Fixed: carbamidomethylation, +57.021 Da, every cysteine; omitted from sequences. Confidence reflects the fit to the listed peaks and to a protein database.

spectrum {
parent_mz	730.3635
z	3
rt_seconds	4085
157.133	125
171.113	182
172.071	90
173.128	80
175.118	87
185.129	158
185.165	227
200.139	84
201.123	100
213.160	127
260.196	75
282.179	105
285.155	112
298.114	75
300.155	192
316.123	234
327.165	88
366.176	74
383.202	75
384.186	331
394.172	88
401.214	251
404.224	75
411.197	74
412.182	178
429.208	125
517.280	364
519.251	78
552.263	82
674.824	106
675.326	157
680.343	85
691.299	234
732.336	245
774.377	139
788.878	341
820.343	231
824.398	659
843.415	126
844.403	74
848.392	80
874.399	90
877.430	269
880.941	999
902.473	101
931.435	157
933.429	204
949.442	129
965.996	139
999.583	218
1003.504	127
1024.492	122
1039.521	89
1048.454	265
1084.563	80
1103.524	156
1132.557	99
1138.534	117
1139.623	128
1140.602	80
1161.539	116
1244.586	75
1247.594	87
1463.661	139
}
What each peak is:
157.133	IA-CO internal
172.071	NG internal
185.129	IA internal
260.196	y2
285.155	NGI internal
298.114	b4-H2O
316.123	b4
401.214	a5
411.197	b5-H2O
412.182	b5-NH3
429.208	b5
517.280	y4
674.824	y11²⁺
675.326	y11²⁺ M+1
732.336	y12²⁺
774.377	y6
788.878	y13²⁺
824.398	y14²⁺
880.941	y15²⁺
902.473	y7
965.996	y17²⁺
1003.504	y8
1132.557	y9
1247.594	y10
1463.661	y12
Peptide call: GSNGIIAIDTDETKEQPCIK
Match probability: 99%
Lower-ranked matches: n/a
PTMs: only the fixed ones
Molecular formula: C91H153N25O35S
Calculated monoisotopic mass: 2188.0682 Da
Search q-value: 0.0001
Looks chimeric with: VAELDLEGDDATGR/2 at m/z 730.85, with b2 171.113, y1 175.118, b3 300.155, y4 404.224, y5 519.251, y7 691.299, y8 820.343, y9 933.429, y10 1048.454, y11 1161.539

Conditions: The protease here was trypsin.